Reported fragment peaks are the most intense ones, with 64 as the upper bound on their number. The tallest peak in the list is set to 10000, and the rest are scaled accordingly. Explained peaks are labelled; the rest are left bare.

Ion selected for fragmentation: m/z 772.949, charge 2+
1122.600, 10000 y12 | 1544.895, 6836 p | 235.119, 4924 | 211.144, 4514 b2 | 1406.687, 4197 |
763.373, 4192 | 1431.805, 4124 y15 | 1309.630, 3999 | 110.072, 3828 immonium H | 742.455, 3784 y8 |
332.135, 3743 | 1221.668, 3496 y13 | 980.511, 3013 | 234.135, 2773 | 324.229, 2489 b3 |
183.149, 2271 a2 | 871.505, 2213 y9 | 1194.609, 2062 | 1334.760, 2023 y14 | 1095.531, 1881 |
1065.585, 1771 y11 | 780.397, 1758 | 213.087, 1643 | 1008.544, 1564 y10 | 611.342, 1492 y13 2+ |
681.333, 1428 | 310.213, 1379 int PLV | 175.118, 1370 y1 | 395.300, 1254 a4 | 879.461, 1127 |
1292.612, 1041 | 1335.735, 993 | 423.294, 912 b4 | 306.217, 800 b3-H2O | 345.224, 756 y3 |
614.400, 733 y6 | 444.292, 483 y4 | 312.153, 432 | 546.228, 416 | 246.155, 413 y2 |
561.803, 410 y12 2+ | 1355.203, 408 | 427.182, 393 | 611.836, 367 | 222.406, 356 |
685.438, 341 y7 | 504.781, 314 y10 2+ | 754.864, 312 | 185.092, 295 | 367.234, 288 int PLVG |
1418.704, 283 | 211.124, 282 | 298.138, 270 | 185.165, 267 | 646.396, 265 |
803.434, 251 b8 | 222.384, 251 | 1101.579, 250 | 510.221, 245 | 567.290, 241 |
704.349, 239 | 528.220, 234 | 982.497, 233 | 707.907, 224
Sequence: LPLVGGHEGAGIVVAR
Posterior probability: 0.99
PTMs: none | Formula: C69H117N21O19 | Calculated monoisotopic mass: 1543.8835 Da | Matched intensity: 57% | Cleavages seen: 14 of 15 | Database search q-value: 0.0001 | Organism: Verticillium dahliae | Precursor neutral mass: 1543.883 Da | Residues the ladder does not order: G11-I12

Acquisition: Organism of origin: Verticillium dahliae JR2. Sample details: strain: JR2; material: mycelium; medium: potato dextrose medium; time: 72 h growth; extract: GFP-Trap affinity pull-down. Enzyme: trypsin. Note that the instrument was Q Exactive HF. Charge deconvolution was applied to those fragments whose charge was readable.